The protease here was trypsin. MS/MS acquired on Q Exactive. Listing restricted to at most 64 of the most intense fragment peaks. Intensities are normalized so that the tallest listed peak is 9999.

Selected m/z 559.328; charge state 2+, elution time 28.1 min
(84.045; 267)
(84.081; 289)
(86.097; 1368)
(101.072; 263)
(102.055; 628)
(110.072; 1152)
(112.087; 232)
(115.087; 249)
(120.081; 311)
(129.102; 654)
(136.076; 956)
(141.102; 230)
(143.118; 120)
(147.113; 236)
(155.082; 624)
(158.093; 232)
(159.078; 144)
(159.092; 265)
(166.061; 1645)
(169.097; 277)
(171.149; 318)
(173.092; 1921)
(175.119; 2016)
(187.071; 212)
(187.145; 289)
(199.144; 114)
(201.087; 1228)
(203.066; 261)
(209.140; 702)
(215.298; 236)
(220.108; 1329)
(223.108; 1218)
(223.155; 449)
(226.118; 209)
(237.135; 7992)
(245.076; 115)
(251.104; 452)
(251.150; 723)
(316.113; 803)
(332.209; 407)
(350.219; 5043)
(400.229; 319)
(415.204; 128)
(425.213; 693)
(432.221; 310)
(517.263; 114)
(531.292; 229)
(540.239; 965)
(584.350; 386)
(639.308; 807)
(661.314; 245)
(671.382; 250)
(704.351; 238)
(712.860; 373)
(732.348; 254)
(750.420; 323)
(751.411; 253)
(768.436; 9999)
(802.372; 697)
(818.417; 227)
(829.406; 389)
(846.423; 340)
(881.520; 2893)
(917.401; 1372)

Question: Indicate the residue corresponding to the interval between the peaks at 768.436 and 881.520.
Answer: The separation is 113.084, consistent with leucine or isoleucine (L/I) at residue mass 113.084.

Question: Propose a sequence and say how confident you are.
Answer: VHLPSPAVAAR (99%)

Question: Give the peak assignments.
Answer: {"y8": 768.436, "b2": 237.135, "b3": 350.219, "y9": 881.520, "y1": 175.119, "L/I immonium": 86.097, "H immonium": 110.072, "int. HL": 251.150, "a2": 209.140, "int. HL-CO": 223.155, "b3-H2O": 332.209, "y6": 584.350, "y8-H2O": 750.420, "int. PA": 169.097, "y8-NH3": 751.411, "y7": 671.382, "y1-NH3": 158.093, "R-NH3 immonium": 112.087, "int. PA-CO": 141.102}
Probably co-isolated: AEDYVDSYR (2+, m/z 559.24): b2 201.087, b3 316.113, y3 425.213, y4 540.239, y5 639.308, y6 802.372, y7 917.401